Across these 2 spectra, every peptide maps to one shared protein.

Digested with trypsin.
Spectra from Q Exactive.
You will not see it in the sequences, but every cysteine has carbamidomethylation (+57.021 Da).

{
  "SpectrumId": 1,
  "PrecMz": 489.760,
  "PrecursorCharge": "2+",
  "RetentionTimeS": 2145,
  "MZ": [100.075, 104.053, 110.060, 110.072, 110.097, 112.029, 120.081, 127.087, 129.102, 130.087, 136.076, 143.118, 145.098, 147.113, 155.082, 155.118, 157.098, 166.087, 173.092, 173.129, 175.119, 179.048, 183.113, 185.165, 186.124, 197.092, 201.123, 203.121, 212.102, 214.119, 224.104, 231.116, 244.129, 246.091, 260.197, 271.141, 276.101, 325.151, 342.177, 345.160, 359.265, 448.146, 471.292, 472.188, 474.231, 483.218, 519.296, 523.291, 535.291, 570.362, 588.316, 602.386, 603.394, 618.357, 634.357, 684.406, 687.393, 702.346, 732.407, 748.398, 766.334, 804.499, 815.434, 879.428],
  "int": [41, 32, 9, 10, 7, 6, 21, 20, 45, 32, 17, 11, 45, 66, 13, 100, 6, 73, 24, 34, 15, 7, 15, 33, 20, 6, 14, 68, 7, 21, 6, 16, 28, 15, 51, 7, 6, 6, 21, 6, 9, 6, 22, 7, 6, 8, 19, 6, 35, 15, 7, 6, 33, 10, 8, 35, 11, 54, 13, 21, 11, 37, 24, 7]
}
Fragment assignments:
ion	m/z
imm. M	104.053
y(1)-H2O	129.102
y(1)-NH3	130.087
y(1)	147.113
a(2)	203.121
b(2)	231.116
y(2)	260.197
int. NVG	271.141
int. GAM[Oxidation]	276.101
int. NVGA	342.177
b(3)	345.160
y(5)-CH4SO	471.292
y(5)	535.291
y(6)-CH4SO	570.362
y(6)	634.357
y(7)-CH4SO	684.406
y(7)	748.398
Interpretation: VMNVGAM[Oxidation]IK
P(correct): 0.99

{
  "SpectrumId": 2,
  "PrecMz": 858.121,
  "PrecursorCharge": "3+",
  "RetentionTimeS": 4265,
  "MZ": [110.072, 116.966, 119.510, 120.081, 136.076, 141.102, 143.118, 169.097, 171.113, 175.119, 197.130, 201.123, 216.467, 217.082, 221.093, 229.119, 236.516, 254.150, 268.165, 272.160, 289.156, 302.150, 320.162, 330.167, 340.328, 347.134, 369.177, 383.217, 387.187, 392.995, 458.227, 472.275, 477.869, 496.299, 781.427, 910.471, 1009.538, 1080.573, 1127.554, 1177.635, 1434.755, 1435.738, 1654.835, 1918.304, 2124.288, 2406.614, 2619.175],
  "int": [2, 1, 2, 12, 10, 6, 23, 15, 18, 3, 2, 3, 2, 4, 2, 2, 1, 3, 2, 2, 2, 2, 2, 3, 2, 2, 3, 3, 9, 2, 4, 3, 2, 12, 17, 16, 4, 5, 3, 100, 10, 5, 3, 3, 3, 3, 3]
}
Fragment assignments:
ion	m/z
imm. H	110.072
imm. F	120.081
imm. Y	136.076
int. PA-CO	141.102
a(2)	143.118
int. PA	169.097
b(2)	171.113
y(1)	175.119
int. TV	201.123
int. TD	217.082
int. GY	221.093
int. DI	229.119
b(3)-H2O	254.150
int. GLP	268.165
b(3)	272.160
int. AFT-H2O	302.150
int. AFT	320.162
int. ITD	330.167
b(4)-H2O	369.177
y(3)	383.217
b(4)	387.187
y(4)	496.299
y(7)	781.427
y(8)	910.471
y(9)	1009.538
y(10)	1080.573
y(11)	1177.635
y(14)	1434.755
y(16)	1654.835
Interpretation: GITDIAFTVGYSGLPAVEGLDLHAR
P(correct): 0.99

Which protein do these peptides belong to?
Major outer sheath protein (TPE_2758, S5ZXI9, Treponema pedis).

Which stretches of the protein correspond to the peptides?
VMNVGAMIK (289-297), GITDIAFTVGYSGLPAVEGLDLHAR (393-417).

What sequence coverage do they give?
6% of the protein: 34 of 553 residues.